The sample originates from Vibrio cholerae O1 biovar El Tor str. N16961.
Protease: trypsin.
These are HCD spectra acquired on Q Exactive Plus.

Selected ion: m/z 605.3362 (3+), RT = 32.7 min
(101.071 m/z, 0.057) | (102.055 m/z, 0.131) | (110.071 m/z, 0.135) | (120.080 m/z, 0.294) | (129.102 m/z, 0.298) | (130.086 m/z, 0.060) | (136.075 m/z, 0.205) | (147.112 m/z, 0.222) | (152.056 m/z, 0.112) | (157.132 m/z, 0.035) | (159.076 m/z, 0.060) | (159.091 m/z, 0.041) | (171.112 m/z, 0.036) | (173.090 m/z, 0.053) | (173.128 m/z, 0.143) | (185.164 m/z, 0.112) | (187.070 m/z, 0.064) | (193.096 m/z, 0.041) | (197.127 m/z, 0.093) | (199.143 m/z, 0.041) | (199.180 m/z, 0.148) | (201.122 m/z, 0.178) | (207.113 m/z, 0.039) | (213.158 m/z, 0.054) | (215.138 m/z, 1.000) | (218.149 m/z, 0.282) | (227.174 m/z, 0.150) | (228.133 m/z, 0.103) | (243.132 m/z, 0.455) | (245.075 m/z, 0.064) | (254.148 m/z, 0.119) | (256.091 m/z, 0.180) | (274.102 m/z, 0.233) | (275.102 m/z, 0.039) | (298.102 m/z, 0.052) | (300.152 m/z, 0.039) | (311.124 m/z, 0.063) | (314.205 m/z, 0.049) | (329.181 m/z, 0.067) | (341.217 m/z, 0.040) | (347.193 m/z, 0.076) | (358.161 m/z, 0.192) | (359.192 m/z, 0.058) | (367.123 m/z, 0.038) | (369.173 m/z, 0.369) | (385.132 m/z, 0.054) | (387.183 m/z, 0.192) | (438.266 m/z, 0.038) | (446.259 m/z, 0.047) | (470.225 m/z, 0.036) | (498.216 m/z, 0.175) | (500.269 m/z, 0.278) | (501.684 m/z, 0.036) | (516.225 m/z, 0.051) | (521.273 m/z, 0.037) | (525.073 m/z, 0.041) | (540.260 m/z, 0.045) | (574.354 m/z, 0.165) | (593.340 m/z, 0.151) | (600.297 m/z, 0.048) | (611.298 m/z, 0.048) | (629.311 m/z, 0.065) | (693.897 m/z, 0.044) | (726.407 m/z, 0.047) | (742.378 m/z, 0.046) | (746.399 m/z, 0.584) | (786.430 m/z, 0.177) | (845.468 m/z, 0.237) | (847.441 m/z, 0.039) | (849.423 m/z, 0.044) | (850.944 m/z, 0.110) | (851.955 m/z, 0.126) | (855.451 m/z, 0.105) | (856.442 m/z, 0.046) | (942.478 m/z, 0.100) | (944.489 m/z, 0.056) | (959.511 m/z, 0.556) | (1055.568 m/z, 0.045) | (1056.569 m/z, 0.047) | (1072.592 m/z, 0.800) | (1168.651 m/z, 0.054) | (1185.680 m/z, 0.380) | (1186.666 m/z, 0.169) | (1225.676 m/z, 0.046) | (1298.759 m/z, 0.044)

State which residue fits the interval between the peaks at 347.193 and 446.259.
The peaks are 99.066 apart, matching valine (V) with residue mass 99.068.

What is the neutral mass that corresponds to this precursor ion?
A neutral mass of 1812.987 Da follows from (m/z − 1.00728) × 3.

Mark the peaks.
ion	m/z
y1+ +K	147.11
y2+ +A	218.15
y3+ +E	347.19
y4+ +V	446.26
y5+ +K	574.35
y7+ +GD	746.40
y8+ +V	845.47
y9+ +N	959.51
y10+ +L	1072.59
y11+ +I	1185.68
y11++	593.34
y12+ +L	1298.76
y15++ +DAS	786.43
y16++ +E	850.94
b2+ +IE	243.13
b3+ +D	358.16
b5+ +AS	516.23
b6+ +L	629.31
y1-H2O+	129.10
y1-NH3+	130.09
y2-NH3+	201.12
y3-H2O+	329.18
y9-NH3+	942.48
y10-NH3+	1055.57
y11-NH3+	1168.65
b5-H2O+	498.22
b6-H2O+	611.30
a2+	215.14
internal AS	159.08
internal DA	187.07
internal LI-CO	199.18
internal LI	227.17
internal LN	228.13
internal ED	245.08
internal DAS-H2O	256.09
internal DAS	274.10
internal VEA	300.15
internal SLI	314.21
internal ILN	341.22
internal DASL	387.18
imm E	102.06
y10-NH3+ iso1	1056.57

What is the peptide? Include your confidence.
1. IEDASLILNVGDKVEAK	very high

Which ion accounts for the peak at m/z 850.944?
The identity of the m/z 850.944 peak is y16++: the last 16 residues (EDASLILNVGDKVEAK), charge 2+.

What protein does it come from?
30S ribosomal protein S1 (VC_1915, Q9KQT3), residues 488 to 504.

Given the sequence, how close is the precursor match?
The calculated m/z equals 605.3350; accordingly, the error equals +1.9 ppm.